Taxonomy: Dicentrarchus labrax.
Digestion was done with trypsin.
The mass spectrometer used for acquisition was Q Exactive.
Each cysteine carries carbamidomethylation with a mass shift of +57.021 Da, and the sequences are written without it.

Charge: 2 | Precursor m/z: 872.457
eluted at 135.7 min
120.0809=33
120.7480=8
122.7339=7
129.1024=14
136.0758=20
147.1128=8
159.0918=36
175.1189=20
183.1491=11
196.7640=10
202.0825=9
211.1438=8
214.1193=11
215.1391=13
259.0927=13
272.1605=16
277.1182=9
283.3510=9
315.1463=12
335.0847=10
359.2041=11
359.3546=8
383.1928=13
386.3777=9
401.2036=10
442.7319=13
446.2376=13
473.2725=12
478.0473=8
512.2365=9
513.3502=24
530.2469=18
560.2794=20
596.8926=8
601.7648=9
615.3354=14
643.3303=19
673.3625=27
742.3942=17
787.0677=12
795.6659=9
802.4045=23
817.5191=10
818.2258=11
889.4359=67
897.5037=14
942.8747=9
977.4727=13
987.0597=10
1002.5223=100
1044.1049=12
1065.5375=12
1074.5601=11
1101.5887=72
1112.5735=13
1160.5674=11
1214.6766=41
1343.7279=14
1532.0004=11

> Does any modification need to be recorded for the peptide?
No modifications to list.

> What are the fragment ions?
175.1189 = y1+ +R, 359.2041 = y3+ +PS, 446.2376 = y4+ +S, 560.2794 = y5+ +N, 673.3625 = y6+ +I, 802.4045 = y7+ +E, 889.4359 = y8+ +S, 1002.5223 = y9+ +L, 1101.5887 = y10+ +V, 1214.6766 = y11+ +L, 1343.7279 = y12+ +E, 272.1605 = b3+ +TGL, 401.2036 = b4+ +E, 530.2469 = b5+ +E, 643.3303 = b6+ +L, 742.3942 = b7+ +V, 383.1928 = b4-H2O+, 512.2365 = b5-H2O+, 615.3354 = a6+, 202.0825 = internal NS, 259.0927 = internal EE

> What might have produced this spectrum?
TGLEELVLSEINSPSR (almost certain, 98%)

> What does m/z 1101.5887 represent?
The identity of the m/z 1101.5887 peak is y10+: the last 10 residues (VLSEINSPSR), charge 1+.

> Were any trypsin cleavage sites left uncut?
No missed cleavages.

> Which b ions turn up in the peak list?
b3, b4, b5, b6 and b7.

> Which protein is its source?
GRIP1 associated protein 1 (gripap1, A0A8P4KD54), residues 713 to 728.